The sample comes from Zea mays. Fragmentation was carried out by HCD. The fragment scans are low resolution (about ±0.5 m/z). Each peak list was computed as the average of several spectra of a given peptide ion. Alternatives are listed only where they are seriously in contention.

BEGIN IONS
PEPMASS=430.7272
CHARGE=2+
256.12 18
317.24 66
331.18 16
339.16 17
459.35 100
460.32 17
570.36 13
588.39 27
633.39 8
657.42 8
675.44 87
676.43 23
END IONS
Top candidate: ANSEAALGK
Estimated confidence: very strong
PTMs: none; Monoisotopic mass: 859.4399 Da; Share of listed intensity explained: 90%; Residues whose order the peaks leave open: A1-N2, L7-K9
Peak annotations:
256.12 → b_3-NH3
317.24 → y_3
459.35 → y_5
460.32 → y_5 isotope
570.36 → y_6-H2O
588.39 → y_6
657.42 → b_7 or y_7-H2O
675.44 → y_7
676.43 → y_7 isotope